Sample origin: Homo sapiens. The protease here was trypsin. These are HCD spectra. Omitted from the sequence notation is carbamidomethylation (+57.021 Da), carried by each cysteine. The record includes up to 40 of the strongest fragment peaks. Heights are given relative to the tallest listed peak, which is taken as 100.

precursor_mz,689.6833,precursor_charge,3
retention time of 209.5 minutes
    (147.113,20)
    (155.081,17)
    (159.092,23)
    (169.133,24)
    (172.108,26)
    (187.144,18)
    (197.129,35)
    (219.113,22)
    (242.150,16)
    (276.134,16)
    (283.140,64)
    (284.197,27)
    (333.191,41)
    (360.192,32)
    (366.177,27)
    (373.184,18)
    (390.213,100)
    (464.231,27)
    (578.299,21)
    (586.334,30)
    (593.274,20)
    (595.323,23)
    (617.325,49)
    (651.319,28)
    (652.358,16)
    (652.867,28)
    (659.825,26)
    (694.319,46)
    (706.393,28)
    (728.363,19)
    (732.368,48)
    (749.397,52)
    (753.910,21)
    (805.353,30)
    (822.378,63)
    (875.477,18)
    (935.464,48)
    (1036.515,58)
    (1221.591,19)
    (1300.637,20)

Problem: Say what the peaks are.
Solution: 147.113 y1 +K; 333.191 y2 +W; 464.231 y3 +M; 593.274 y4 +E; 694.319 y5 +T; 822.378 y6 +Q; 935.464 y7 +L; 1036.515 y8 +T; 1221.591 y10 +GQ; 659.825 y11++ +P; 390.213 b3 +[Carbamyl]-FAK; 586.334 b5 +PV; 749.397 b6 +Y; 805.353 y6-NH3; 1300.637 y11-H2O; 373.184 b3-NH3; 732.368 b6-NH3; 155.081 internal PG; 169.133 internal PV-CO; 197.129 internal PV; 242.150 internal LQ; 283.140 internal PGQ; 360.192 internal PVY; 159.092 Imm-W

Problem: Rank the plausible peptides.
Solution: [Carbamyl]-FAKPVYPGQTLQTEMWK
Confidence: 0.99

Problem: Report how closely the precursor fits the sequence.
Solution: Referenced to the computed m/z of 689.6838, the error is -0.7 ppm.

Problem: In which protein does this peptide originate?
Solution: Peroxisomal multifunctional enzyme type 2 (HSD17B4, P51659), residues 563 to 579.

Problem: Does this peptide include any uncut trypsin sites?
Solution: None.